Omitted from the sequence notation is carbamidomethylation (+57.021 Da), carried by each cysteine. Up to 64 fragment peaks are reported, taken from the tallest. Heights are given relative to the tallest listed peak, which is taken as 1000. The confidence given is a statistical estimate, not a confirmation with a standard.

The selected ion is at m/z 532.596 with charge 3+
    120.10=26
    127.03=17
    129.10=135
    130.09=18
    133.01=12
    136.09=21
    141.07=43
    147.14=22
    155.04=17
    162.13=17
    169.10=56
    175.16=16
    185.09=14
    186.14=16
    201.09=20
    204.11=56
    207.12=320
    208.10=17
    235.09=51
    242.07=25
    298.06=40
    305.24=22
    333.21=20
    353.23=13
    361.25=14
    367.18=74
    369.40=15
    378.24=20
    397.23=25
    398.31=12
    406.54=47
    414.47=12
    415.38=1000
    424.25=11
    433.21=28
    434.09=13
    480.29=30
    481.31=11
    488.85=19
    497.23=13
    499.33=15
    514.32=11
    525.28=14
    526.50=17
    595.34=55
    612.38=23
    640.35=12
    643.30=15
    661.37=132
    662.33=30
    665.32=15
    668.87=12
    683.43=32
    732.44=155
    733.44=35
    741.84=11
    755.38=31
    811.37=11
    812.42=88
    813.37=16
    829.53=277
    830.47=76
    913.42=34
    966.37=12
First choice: LKGPSEATGCDIYGK 0.99
Modified residues: only the fixed ones
Chemical formula: C68H110N18O24S
Bonds covered: 8 of 14
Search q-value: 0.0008
Neutral mass: 1594.766 Da
Order taken from the database: L1-E6, C10-D11
Marked peaks:
y1 +K: 147.14
y2 +G: 204.11
y3 +Y: 367.18
y4 +I: 480.29
y6 +CD: 755.38
y7 +G: 812.42
y8 +T: 913.42
b6: 612.38
b7 +A: 683.43
y1-H2O: 129.10
b7-H2O²⁺: 333.21
Y immonium: 136.09
y4 iso1: 481.31
y7 iso1: 813.37

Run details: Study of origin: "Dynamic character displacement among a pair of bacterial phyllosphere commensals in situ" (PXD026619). The study's record names Rhizobium sp. Leaf68 and Sphingomonas sp. Leaf257. The digestion used trypsin. Run on Orbitrap Fusion, fragmented with HCD. Fragments were measured at unit resolution, so match them within 0.5 m/z.